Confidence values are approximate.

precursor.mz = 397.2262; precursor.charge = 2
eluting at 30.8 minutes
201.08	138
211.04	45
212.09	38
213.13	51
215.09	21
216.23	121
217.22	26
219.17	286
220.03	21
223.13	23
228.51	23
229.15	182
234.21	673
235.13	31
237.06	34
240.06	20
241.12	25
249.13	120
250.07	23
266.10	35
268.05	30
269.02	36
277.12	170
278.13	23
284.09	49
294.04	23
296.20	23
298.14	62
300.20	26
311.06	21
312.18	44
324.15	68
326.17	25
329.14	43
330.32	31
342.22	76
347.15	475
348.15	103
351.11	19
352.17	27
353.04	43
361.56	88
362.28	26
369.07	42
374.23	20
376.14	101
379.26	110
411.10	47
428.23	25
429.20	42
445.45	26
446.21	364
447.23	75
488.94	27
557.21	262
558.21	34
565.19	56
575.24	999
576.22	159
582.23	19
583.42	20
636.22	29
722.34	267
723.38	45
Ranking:
#1 AFEVLSK [99%]
PTMs: none; Formula: C37H60N8O11; Calculated mass: 792.4382 Da; Intensity explained: 64%; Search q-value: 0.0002; From protein: Putative ATP-dependent helicase YeeB (yeeB, O34469); Species: Bacillus subtilis; Observed mass: 792.438 Da
Matched peaks: 201.08: b2-H2O, 219.17: b2, 234.21: y2, 329.14: y3-H2O, 347.15: y3, 348.15: b3, 361.56: y6 2+, 428.23: y4-H2O, 446.21: y4, 447.23: b4, 557.21: y5-H2O, 575.24: y5, 576.22: y5 iso1, 722.34: y6, 723.38: y6 iso1

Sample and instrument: The sample was obtained from Bacillus subtilis subsp. subtilis NCIB 3610 = ATCC 6051 = DSM 10. The proteins were cleaved with trypsin. Fragmentation technique: HCD. Expect fragment mass errors of up to 0.5 m/z.